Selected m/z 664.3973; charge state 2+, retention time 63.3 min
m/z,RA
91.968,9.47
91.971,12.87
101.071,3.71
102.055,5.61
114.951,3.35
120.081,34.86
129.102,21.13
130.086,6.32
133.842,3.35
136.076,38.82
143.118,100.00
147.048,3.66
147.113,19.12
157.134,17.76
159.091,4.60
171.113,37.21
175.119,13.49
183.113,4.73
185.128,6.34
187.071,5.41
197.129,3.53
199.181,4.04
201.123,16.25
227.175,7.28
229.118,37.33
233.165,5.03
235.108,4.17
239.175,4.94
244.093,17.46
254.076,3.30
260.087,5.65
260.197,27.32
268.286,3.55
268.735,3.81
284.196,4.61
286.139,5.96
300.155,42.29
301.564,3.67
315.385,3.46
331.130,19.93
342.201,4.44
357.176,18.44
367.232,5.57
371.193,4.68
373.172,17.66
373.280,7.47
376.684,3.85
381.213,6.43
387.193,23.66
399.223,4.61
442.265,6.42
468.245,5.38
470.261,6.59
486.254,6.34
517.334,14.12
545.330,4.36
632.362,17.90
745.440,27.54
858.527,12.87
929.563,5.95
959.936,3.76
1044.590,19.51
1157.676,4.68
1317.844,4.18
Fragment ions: y1 +K 147.11, y2 +L 260.20, y3 +I 373.28, y5 +GD 545.33, y6 +S 632.36, y7 +L 745.44, y8 +I 858.53, y9 +A 929.56, y10 +D 1044.59, y11 +I 1157.68, b2 +GI 171.11, b3 +I 284.20, b4 +D 399.22, b5 +A 470.26, y1-H2O 129.10, y1-NH3 130.09, b4-H2O 381.21, a2 143.12, a5 442.27, int SGD 260.09, int GDI 286.14, int IDA 300.16, int IID 342.20, int LSGD 373.17
Top hit: GIIDAILSGDILK
Confidence: very strong
Calculated mass: 1326.7759 Da
Explained intensity: 51%
Cleavages seen: 10 of 12
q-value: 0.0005
Protein match: Phosphoenolpyruvate carboxykinase (ATP) (pckA, A0A173RBB3)
Residues: 451-463
Neutral mass: 1326.780 Da
Residues the ladder does not order: G1-I2, G9-D10

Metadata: Digestion of the proteins employed trypsin. Fragmentation by HCD; spectra measured on Q Exactive.